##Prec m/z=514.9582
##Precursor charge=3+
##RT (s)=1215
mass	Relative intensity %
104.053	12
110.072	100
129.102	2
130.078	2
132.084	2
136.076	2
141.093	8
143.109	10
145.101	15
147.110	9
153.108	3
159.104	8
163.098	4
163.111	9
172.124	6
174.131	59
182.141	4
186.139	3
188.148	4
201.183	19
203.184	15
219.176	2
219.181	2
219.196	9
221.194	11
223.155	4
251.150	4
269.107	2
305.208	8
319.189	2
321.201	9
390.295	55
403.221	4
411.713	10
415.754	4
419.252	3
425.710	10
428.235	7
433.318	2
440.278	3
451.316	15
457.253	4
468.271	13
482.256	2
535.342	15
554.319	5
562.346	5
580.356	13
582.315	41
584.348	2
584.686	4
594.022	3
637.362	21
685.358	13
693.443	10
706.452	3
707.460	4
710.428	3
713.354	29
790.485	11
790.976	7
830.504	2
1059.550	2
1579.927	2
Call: [iTRAQ8plex]-YNMHLEK[iTRAQ8plex]
Certainty: 99%
PTMs: an iTRAQ 8-plex tag on the N-terminus and an iTRAQ 8-plex tag on K7; Formula: C55[13C]14H111N17[15N]2O18S; Calculated mass: 1541.8486 Da; Backbone bonds with an ion: 6 of 6; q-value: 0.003; Residues the ladder does not order: none
Ion assignments:
y1	451.316
y2	580.356
y3	693.443
y4	830.504
y4(2+)	415.754
b1	468.271
b2	582.315
b3	713.354
b4(2+)	425.710
b5(2+)	482.256
y2-18	562.346
a1	440.278
a2	554.319
a3	685.358
internal HL-28	223.155
internal HL	251.150
internal MH	269.107
imm(M)	104.053
imm(H)	110.072
imm(Y)	136.076
intact tag	305.208

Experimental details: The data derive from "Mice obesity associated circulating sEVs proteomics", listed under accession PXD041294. Recorded for this sample: organism: Mus musculus; strain: C57BL/6; material: circulating small extracellular vesicles from blood; extract: ultracentrifugation-purified small extracellular vesicles, tryptic peptides; diet: control diet and high fat diet samples mixed (iTRAQ). Enzyme used for proteolysis: trypsin. What were the spectra measured on? Q Exactive.